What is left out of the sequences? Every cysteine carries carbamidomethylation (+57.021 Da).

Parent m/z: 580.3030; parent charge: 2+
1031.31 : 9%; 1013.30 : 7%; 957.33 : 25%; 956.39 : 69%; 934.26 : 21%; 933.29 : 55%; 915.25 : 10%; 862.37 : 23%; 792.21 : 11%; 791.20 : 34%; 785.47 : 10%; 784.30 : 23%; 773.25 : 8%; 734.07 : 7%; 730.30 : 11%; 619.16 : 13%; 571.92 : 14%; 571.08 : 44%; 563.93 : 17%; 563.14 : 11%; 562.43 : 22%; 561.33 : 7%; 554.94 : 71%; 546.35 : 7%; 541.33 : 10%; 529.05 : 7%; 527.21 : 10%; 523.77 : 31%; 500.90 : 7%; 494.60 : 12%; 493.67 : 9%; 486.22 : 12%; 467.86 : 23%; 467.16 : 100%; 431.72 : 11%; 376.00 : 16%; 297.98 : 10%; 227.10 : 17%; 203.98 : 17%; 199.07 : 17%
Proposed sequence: LLAAGDKDGDGK [near certain, 99%]
Calculated monoisotopic mass: 1158.5881 Da
Precursor mass error: +2.9 ppm
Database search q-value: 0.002
Measured neutral mass: 1158.591 Da
Cleavage: one end was not made by the enzyme
Order taken from the database: K7-D8, G9-D10
Fragment ions:
199.07  a2
203.98  y2
227.10  b2
297.98  b3
376.00  y4
431.72  y9++
467.16  y10++
523.77  y11++
571.08  p-H2O++
619.16  y6
734.07  y7
773.25  y8-H2O
784.30  b8
785.47  b8 iso1
791.20  y8
792.21  y8 iso1
862.37  y9
915.25  y10-H2O
933.29  y10
934.26  y10 iso1
956.39  b10
957.33  b10 iso1
1013.30  b11

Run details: Protein cleavage by trypsin. These are CID spectra. The fragment scans are low resolution (about ±0.5 m/z).